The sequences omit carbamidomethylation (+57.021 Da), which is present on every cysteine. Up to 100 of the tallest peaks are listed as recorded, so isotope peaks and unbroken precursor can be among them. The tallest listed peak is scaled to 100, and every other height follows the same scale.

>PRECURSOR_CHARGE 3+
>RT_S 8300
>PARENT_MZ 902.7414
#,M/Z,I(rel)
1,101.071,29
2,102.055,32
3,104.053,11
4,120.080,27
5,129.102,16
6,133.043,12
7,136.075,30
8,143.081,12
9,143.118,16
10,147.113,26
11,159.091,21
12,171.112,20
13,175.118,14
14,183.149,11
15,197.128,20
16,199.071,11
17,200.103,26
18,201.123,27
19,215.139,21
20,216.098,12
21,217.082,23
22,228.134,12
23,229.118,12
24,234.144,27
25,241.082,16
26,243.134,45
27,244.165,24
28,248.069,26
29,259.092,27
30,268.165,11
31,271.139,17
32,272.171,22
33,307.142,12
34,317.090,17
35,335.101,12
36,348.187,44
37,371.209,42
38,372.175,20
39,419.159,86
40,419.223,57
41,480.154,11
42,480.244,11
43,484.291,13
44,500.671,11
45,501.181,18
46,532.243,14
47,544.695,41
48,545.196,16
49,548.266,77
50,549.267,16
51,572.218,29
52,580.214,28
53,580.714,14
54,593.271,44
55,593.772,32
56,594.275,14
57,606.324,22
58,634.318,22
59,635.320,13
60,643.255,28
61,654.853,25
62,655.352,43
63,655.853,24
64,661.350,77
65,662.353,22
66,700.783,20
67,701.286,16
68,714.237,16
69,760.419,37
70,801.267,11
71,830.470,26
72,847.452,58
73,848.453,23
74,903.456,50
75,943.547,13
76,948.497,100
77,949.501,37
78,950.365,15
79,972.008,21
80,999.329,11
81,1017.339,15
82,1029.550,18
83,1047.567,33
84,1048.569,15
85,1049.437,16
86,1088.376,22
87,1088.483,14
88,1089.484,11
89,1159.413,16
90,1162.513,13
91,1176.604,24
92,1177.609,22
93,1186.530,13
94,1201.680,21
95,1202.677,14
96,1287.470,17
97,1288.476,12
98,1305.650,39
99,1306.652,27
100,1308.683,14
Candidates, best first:
1. CSSYSESSEAAQLEEVTSVLEANSK selected as M+1 - 90%
Theoretical neutral mass: 2704.2021 Da | Taxon: Homo sapiens | Residues the ladder does not order: C1-S2, Y4-E6, S8-E9
Fragment assignments:
948.497	y9
548.266	y5
661.350	y6
847.452	y8
419.223	y4
348.187	y3
1305.650	y12
949.501	y9+i
760.419	y7
1047.567	y10
102.055	imm. E
136.075	imm. Y
101.071	imm. Q
1306.652	y12+i
234.144	y2
248.069	b2
147.113	y1
1176.604	y11
848.453	y8+i
1177.609	y11+i
1088.376	b10
662.353	y6+i
372.175	int. LEE
1029.550	y10-H2O
1287.470	b12
271.139	int. AAQ
317.090	b3-H2O
129.102	y1-H2O
714.237	b6
1159.413	b11
549.267	y5+i
1017.339	b9
1048.569	y10+i
133.043	a1
1288.476	b12+i
335.101	b3
801.267	b7
999.329	b9-H2O
480.154	b4-H2O

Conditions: Sample source (organism): Homo sapiens. Sample details: method: strong cation exchange fractionation; extract: strong cation exchange peptide fraction; fraction: SCX fraction 3. Proteins were proteolysed with trypsin. Fragmentation | HCD.